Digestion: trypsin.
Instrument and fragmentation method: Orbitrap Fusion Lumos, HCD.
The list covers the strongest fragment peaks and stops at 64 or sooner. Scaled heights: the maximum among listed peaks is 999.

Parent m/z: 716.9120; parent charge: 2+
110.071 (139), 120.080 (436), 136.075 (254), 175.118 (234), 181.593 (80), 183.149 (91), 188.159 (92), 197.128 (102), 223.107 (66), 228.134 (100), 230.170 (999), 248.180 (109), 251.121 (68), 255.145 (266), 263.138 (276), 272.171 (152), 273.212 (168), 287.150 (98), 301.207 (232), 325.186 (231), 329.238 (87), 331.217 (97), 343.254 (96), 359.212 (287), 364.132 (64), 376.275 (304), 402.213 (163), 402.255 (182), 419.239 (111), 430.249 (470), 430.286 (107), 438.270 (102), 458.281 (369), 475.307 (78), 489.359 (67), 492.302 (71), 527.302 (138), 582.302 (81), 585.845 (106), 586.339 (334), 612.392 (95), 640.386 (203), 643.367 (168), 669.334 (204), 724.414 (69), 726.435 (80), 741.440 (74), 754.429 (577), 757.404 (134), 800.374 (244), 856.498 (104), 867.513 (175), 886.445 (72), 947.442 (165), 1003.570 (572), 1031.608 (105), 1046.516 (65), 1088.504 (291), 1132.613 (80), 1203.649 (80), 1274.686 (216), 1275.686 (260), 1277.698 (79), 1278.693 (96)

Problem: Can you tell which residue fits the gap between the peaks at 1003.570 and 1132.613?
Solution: Gap: 129.043 | Match: glutamate (E) | Residue mass: 129.043

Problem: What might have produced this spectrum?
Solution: [+229.1629]-AEPLNLFRPF (secure)

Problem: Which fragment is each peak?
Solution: 120.080 -> Imm-F, 230.170 -> whole tag, 263.138 -> y2, 273.212 -> a1, 301.207 -> b1, 325.186 -> int(PLN), 402.213 -> y3-NH3, 402.255 -> a2, 419.239 -> y3, 430.249 -> b2, 438.270 -> int(PLNL), 527.302 -> b3, 585.845 -> b8++, 612.392 -> a4, 640.386 -> b4, 726.435 -> a5, 741.440 -> int(PLNLFR), 754.429 -> b5, 867.513 -> b6, 1003.570 -> y8, 1132.613 -> y9

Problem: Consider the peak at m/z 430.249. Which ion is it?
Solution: The signal at m/z 430.249 corresponds to b2, namely the first 2 residues (AE), charge 1+.

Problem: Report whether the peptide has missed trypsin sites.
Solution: There are none.

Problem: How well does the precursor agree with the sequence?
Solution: The m/z calculates to 716.9111, so the error is +1.2 ppm.